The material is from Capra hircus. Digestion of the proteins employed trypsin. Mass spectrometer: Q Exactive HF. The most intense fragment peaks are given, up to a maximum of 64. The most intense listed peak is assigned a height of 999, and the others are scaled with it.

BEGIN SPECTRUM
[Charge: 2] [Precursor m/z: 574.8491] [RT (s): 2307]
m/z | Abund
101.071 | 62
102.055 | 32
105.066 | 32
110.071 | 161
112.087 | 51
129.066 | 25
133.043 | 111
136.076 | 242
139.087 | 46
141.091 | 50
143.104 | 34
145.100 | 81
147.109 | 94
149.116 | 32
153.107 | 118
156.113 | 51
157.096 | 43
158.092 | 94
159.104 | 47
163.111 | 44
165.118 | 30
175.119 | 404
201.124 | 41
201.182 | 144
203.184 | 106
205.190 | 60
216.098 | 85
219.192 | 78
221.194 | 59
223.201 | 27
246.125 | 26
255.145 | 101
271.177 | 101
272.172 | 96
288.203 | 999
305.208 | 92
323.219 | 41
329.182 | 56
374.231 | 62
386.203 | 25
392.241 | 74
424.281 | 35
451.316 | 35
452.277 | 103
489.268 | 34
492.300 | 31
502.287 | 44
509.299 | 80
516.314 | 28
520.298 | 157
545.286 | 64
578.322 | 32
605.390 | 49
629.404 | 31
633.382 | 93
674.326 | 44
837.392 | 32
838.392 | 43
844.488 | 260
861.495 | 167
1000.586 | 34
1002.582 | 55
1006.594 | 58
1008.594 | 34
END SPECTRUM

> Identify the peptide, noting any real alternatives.
(itraq8)-SQIIDLR
Confidence: fairly confident, 95%
Close rivals: none in contention

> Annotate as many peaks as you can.
101.071  imm Q
112.087  imm R-NH3
158.092  y1-NH3
175.119  y1
271.177  y2-NH3
288.203  y2
386.203  y3-NH3
392.241  b1
492.300  a2
502.287  b2-H2O
516.314  y4
520.298  b2
605.390  a3
629.404  y5
633.382  b3
844.488  b5-NH3
861.495  b5

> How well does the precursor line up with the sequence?
Taking 574.8507 as the calculated m/z, the error equals -2.7 ppm.

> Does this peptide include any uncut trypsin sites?
No missed cleavages.